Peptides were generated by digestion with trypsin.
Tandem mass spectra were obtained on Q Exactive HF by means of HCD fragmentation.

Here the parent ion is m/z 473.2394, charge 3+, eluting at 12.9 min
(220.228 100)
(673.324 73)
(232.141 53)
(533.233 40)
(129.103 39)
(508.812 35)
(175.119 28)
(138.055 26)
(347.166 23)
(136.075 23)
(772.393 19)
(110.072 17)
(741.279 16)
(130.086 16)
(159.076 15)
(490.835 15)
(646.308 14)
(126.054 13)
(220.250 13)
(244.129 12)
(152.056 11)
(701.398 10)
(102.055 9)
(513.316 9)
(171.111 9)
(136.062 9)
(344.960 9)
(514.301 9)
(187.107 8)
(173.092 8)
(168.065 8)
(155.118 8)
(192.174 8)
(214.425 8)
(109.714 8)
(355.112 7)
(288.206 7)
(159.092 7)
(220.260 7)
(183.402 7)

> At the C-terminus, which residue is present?
Arginine, i.e. R.

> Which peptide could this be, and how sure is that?
ATRTQDVLGEN(deam)GR
Estimated confidence: firm

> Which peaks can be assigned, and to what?
175.119 -> y1 | 232.141 -> y2 | 347.166 -> y3 | 533.233 -> y5 | 646.308 -> y6 | 173.092 -> b2 | 673.324 -> b6 | 772.393 -> b7 | 102.055 -> Imm-E

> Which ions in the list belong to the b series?
b2, b6 and b7.

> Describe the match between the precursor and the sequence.
Compared with the calculated m/z (473.2392), the error amounts to +0.5 ppm.

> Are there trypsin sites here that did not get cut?
1 missed, following R3.

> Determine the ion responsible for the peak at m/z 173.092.
It is b2 at m/z 173.092: the first 2 residues (AT), charge 1+.